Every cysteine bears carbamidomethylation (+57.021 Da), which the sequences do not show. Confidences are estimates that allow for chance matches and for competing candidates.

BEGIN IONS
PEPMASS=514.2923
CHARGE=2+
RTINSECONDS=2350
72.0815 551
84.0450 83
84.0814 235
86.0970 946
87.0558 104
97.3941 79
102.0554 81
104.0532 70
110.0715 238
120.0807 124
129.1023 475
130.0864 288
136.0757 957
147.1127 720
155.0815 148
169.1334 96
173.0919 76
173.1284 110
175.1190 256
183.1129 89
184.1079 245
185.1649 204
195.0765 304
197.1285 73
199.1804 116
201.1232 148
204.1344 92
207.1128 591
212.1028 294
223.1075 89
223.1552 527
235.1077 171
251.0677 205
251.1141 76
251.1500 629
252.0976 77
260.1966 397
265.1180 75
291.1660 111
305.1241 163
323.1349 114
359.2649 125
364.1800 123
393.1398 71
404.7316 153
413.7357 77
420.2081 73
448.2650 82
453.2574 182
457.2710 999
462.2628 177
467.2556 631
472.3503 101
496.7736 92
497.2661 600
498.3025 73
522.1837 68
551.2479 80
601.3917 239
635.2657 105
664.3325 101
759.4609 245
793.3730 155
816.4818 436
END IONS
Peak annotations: y1 147.1127, y2 260.1966, y3 359.2649, y4 472.3503, y5 601.3917, y7 759.4609, y8 816.4818, y9++ 457.2710, b2 212.1028, y1-H2O 129.1023, y1-NH3 130.0864, y9-H2O++ 448.2650, b2-NH3 195.0765, b3-H2O 251.1141, b3-NH3 252.0976, a1 87.0558, a2 184.1079, int. PG 155.0815, imm(V) 72.0815, imm(E-H2O) 84.0450, imm(K-NH3) 84.0814, imm(L/I) 86.0970, imm(E) 102.0554
ID: NPGGTEIVLK
Probability: 99%
Protein: ADF-H domain-containing protein (PLOB_00042993, A0ABN8N3I1)
Protein positions: 32-41
Precursor neutral mass: 1026.570 Da
Peptide ends: one end was not made by the enzyme
Residues the ladder does not order: G4-T5

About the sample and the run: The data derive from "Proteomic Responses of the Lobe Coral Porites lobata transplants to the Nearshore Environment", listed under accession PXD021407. The sample under study is from Porites lobata. Recorded for this sample: material: coral fragment; extract: host S9 post-mitochondrial protein fraction, tryptic digest. Peptides were generated by digestion with trypsin. Acquired on Q Exactive with HCD.